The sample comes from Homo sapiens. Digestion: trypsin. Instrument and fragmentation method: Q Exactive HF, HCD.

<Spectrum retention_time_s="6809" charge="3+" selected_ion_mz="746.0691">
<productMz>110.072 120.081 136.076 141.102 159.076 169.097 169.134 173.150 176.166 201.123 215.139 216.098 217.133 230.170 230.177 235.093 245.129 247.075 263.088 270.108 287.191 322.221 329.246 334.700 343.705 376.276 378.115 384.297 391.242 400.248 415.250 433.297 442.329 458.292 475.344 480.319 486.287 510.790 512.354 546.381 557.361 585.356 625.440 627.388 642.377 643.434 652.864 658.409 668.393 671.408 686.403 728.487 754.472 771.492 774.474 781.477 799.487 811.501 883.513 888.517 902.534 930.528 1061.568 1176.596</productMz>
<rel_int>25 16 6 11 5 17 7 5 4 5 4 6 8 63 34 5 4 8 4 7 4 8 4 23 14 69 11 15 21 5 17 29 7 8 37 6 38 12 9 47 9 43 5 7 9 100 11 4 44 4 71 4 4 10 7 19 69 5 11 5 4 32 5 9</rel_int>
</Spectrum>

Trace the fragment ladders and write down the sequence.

Given a precursor m/z of 746.0691 and a charge of 3+, the neutral mass equals 2235.185 Da.

Reading the y ions from the C-terminus, with water plus a proton (19.018) as the start:
y1 376.276: +357.258 = K(+229.16)
y2 475.344: +99.068 = V
y3 546.381: +71.037 = A
y4 643.434: +97.053 = P
y5 774.474: +131.040 = M
y6 888.517: +114.043 = N
MH+ minus the last y ion: 1347.68 = a stretch that the mass alone does not identify

b ions: N-terminus first, starting mass one proton (1.007):
b1 287.191: +286.184 = G with the terminal +229.16
b2 415.250: +128.059 = Q
b3 486.287: +71.037 = A
b4 585.356: +99.069 = V
b5 686.403: +101.047 = T
b6 799.487: +113.084 = L/I
b7 930.528: +131.041 = M
b8 1061.568: +131.040 = M
b9 1176.596: +115.028 = D

Between the cleavages of b 1176.596 and y 888.517, by the precursor mass: 172.09 = possibly A + T (order not shown)

So far the sequence reads (+229.16)-GQAVTLMMD[172.09 Da]NMPAVK(+229.16), with masses in place of the unread parts. Leu and Ile weigh the same, so both are written L.

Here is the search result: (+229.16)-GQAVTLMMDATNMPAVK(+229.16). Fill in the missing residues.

Gap 172.09 -> AT (172.085)
The whole peptide comes to 2235.183 Da, against 2235.185 measured.

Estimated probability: 99%
Peak annotations: 643.434: y4, 686.403: b5, 376.276: y1, 799.487: b6, 230.170: intact tag, 546.381: y3, 668.393: b5-H2O, 585.356: b4, 486.287: b3, 475.344: y2, 930.528: b7, 781.477: b6-H2O, 415.250: b2, 169.097: PA internal, 141.102: PA-CO internal, 378.115: MMD internal, 771.492: a6, 1176.596: b9, 557.361: a4, 458.292: a3, 247.075: MD internal, 322.221: y4^2+, 774.474: y5, 216.098: TN internal, 201.123: VT internal, 235.093: MM-CO internal, 888.517: y6, 1061.568: b8, 287.191: b1, 658.409: a5, 902.534: a7, 215.139: TL internal, 263.088: MM internal